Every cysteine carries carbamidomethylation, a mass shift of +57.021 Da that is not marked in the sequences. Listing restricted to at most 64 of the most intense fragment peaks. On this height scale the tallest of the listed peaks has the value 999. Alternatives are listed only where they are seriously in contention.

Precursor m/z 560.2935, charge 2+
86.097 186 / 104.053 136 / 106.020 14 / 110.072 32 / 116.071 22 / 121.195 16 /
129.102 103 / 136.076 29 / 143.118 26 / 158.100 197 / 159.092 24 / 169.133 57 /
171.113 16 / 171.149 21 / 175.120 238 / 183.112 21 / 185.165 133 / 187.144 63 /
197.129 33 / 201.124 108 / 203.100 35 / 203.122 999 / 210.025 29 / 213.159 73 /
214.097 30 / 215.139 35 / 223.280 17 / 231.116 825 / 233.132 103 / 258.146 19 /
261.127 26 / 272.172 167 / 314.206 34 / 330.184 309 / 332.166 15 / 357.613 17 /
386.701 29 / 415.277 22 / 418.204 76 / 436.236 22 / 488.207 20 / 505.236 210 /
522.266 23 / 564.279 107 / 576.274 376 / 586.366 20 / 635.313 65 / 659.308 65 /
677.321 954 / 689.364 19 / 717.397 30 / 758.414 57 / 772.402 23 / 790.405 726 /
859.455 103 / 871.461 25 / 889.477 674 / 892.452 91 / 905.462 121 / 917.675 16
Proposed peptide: MVVLTASGADR, probability 99%
Precursor mass error: -2.6 ppm | Cleavages seen: 7 of 10 | Protein: Proteasome subunit beta (BJF96_g6430, A0A2J8FPG5) | Protein's organism: Verticillium dahliae | Precursor neutral mass: 1118.572 Da | Order taken from the database: M1-V2, G8-D10
Peak identities: 86.097 Imm-L/I, 104.053 Imm-M, 175.120 y1+, 185.165 int(VL-CO), 187.144 int(LT-CO), 197.129 int(LT-H2O), 203.122 a2+, 213.159 int(VL), 215.139 int(LT), 231.116 b2+, 314.206 int(VLT), 330.184 b3+, 386.701 y8-H2O++, 418.204 y4+, 436.236 y9-H2O++, 488.207 y5-NH3+, 505.236 y5+, 576.274 y6+, 659.308 y7-H2O+, 677.321 y7+, 772.402 y8-H2O+, 790.405 y8+, 871.461 y9-H2O+, 889.477 y9+

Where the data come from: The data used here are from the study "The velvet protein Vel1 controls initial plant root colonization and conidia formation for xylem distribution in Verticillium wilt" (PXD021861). This one is from Verticillium dahliae JR2. The sample: strain: JR2; material: mycelium; medium: potato dextrose medium; time: 72 h growth; extract: GFP-Trap affinity pull-down. The proteins had been digested by trypsin. Run on Q Exactive HF. Note that fragments of known charge are reported as if singly charged.